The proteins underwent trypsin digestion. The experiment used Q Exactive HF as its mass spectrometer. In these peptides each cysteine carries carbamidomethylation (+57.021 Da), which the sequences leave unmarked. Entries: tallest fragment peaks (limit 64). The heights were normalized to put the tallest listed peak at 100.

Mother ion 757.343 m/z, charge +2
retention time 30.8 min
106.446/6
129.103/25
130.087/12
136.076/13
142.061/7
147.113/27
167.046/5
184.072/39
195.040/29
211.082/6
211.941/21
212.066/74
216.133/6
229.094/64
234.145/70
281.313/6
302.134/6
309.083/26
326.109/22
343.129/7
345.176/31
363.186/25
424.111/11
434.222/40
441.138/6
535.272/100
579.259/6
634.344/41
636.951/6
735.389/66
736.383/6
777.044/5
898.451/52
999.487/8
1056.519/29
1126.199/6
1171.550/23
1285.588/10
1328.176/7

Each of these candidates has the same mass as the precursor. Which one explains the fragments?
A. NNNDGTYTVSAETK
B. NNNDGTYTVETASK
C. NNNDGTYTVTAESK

NNNDGTYTVTAESK, option C. Per candidate, the matched b and y ions number 11 for A, 12 for B and 14 for C.

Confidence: 99%
Annotation: y5 at 535.272; b2-17 at 212.066; y2 at 234.145; y7 at 735.389; b2 at 229.094; y8 at 898.451; y6 at 634.344; y4 at 434.222; y3-18 at 345.176; y10 at 1056.519; y1 at 147.113; y1-18 at 129.103; y3 at 363.186; y11 at 1171.550; b3-17 at 326.109; immonium Y at 136.076; y1-17 at 130.087; y12 at 1285.588; y9 at 999.487; b3 at 343.129; y2-18 at 216.133; internal-TAE at 302.134; b4-17 at 441.138; b2-18 at 211.082